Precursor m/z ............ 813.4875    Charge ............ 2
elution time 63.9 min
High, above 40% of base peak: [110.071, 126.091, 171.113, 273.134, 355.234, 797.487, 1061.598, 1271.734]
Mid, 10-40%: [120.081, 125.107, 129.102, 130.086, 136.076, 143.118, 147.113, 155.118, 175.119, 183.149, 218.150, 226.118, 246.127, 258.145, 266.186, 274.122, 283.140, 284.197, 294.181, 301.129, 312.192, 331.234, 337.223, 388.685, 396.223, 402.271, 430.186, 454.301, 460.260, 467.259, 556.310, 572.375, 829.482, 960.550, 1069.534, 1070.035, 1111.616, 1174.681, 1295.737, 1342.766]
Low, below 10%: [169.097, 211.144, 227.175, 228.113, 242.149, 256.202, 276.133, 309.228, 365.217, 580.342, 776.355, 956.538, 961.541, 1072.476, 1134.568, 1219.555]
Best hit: [+42.0106]-KLAPITYPQGLALAK (very strong, 99%)
Mods: acetylation on the N-terminus | Calculated monoisotopic mass: 1624.9552 Da | Mass error: +3.2 ppm | Bond coverage: 13 of 14 | Taxon: Homo sapiens | Measured neutral mass: 1624.960 Da | Residues the ladder does not order: P8-Q9
Interpreted peaks: 147.113 y1 | 218.150 y2 | 331.234 y3 | 402.271 y4 | 572.375 y6 | 797.487 y8 | 960.550 y9 | 1061.598 y10 | 1174.681 y11 | 1271.734 y12 | 1342.766 y13 | 171.113 b1 | 284.197 b2 | 355.234 b3 | 829.482 b7 | 1111.616 b10 | 556.310 b10(2+) | 1295.737 b12 | 129.102 y1-H2O | 130.086 y1-NH3 | 266.186 b2-H2O | 337.223 b3-H2O | 143.118 a1 | 256.202 a2 | 169.097 int(AP) | 183.149 int(PI-CO) | 211.144 int(PI) | 226.118 int(PQ) | 242.149 int(GLA) | 283.140 int(PQG) | 294.181 int(PIT-H2O) | 312.192 int(PIT) | 396.223 int(PQGL) | 467.259 int(PQGLA) | 580.342 int(PQGLAL) | 136.076 Y immonium

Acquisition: The sample under study is from Homo sapiens. Conditions of this sample: clinical group: histologically normal; time: adult; material: B cells; extract: SDS-PAGE gel protein fractionation; method: gel fractionation, LTQ Orbitrap Elite; fraction: 21. Cleavage enzyme: trypsin. Ion dissociation was performed by HCD.